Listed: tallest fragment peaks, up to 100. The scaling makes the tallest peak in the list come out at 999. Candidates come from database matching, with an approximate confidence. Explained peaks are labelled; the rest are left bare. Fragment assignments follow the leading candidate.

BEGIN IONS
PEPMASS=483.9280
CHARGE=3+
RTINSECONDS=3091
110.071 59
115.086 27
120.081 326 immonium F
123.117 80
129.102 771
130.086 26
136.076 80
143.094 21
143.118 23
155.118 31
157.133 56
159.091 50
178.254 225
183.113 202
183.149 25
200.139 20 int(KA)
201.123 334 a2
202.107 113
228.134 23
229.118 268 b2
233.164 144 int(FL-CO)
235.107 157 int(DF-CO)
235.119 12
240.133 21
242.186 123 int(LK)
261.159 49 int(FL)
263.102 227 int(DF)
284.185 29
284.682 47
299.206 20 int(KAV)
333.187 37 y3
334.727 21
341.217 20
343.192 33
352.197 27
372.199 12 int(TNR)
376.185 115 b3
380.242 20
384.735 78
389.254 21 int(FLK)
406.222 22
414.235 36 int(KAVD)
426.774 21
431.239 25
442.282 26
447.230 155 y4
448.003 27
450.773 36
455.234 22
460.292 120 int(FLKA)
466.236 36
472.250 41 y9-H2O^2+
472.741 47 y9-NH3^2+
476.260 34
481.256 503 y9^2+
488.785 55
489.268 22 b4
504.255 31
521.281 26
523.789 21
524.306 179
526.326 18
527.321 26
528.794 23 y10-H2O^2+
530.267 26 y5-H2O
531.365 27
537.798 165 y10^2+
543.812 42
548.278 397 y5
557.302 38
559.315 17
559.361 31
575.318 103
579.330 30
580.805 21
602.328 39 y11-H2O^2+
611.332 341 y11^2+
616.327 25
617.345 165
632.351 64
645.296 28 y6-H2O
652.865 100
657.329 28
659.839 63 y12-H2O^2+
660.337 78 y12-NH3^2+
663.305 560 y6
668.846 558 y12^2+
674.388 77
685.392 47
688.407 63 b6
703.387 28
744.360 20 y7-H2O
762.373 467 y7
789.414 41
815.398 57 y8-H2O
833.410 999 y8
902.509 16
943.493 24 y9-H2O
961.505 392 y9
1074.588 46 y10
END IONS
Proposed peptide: LDFLKAVDTNRAS - 99%
Modified residues: none
Elemental formula: C63H104N18O21
Precursor mass error: -0.1 ppm
Bond coverage: 10 of 12
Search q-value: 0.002
Protein: Plexin domain-containing protein 2 (PLXDC2, Q6UX71)
Protein's organism: Homo sapiens
Neutral mass: 1448.762 Da

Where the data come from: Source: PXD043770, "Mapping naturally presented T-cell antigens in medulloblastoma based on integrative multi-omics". The sample material stems from Homo sapiens. Experimental condition: material: brain tumor tissue; clinical group: medulloblastoma; extract: HLA class II immunoprecipitation (Tü39 and L243). Enzyme: none (no digestion step). The fragmentation method was HCD, and the measurements were made on Orbitrap Fusion Lumos.